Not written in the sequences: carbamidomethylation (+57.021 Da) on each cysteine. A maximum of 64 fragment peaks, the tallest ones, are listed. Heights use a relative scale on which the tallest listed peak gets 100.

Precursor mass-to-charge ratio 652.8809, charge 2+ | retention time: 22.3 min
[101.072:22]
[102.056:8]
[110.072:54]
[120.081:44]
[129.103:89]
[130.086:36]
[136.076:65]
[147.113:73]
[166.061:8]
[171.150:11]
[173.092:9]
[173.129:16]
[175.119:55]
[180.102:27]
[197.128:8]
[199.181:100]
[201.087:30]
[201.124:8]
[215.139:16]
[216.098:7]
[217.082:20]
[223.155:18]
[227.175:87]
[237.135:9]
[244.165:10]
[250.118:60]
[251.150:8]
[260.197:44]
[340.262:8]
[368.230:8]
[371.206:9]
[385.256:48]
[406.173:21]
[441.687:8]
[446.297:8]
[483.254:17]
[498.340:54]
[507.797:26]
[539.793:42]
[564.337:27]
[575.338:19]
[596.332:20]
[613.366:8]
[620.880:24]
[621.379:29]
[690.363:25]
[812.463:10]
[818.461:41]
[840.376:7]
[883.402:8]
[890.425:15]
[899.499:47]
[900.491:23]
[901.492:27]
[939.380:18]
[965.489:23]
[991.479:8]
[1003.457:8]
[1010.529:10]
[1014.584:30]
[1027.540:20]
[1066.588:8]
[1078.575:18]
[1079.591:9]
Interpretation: ILLM(ox)KDESVLK
How sure: 99%
Runners-up: nothing close
Mods: oxidation on M4; Elemental formula: C58H105N13O18S; Precursor mass error: +3.9 ppm; Intensity explained: 50%; Backbone bonds with an ion: 9 of 10; Precursor neutral mass: 1303.747 Da; Order not fixed by the main ion series: S8-V9
Peak labels: imm. E 102.056, y1-H2O 129.103, y1-NH3 130.086, y1 147.113, a2 199.181, b2 227.175, y2 260.197, b3 340.262, y4 446.297, y8²⁺ 483.254, y9-CH4SO²⁺ 507.797, y9²⁺ 539.793, y10-CH4SO²⁺ 564.337, y5 575.338, y10²⁺ 596.332, p-CH4SO²⁺ 620.880, p-CH4SO²⁺ isotope 621.379, y6 690.363, y7 818.461, y8-CH4SO 901.492, y8 965.489, y9-CH4SO 1014.584, b9-H2O 1027.540, y9 1078.575

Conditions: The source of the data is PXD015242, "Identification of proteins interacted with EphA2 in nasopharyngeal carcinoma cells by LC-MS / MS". Biological source: Homo sapiens. Experimental condition: strain: 5-8F nasopharyngeal carcinoma cell line; material: cell lysate; health: nasopharyngeal carcinoma; extract: anti-EphA2 co-immunoprecipitate, SDS-PAGE in-gel tryptic digest. The proteins had been digested by trypsin. Setup: Q Exactive, HCD.